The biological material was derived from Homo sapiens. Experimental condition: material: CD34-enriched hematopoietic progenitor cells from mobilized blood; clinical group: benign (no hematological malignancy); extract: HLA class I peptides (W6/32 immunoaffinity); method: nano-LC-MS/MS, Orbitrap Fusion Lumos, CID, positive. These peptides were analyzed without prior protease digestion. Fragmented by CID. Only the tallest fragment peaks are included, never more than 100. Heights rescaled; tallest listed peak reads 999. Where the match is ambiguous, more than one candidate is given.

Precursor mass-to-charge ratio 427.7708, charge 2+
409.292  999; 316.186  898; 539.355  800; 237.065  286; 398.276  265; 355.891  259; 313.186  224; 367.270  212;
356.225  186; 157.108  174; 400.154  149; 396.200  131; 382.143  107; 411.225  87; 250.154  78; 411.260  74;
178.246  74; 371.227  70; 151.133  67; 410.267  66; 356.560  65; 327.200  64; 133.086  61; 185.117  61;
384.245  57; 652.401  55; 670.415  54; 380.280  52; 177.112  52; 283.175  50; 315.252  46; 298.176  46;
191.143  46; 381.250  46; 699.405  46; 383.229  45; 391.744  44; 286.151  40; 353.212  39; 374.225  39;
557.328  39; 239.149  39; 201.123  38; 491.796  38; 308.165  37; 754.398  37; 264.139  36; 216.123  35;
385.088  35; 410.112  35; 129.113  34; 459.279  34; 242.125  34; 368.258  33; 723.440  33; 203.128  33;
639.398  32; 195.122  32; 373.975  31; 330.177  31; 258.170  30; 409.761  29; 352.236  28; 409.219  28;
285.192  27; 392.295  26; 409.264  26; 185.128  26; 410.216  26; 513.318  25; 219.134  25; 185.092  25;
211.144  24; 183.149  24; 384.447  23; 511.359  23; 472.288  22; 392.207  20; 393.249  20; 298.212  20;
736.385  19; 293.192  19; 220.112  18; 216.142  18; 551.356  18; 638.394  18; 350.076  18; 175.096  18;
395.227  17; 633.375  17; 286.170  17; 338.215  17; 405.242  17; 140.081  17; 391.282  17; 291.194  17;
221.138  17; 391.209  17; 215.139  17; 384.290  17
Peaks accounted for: 219.13: y2 +SI; 316.19: y3 +P; 557.33: y6 +GAI; 670.42: y7 +L; 185.13: b2 +AL; 298.21: b3 +L; 539.36: b6 +GAI; 723.44: b8 +PS; 201.12: y2-H2O; 298.18: y3-H2O; 411.26: y4-H2O; 652.40: y7-H2O; 511.36: a6
Proposed sequence: ALLGAIPSI
ID confidence: 50%
Other possibilities: ALIGAIPSI, probability 50%
I/L variants: identical fragment masses.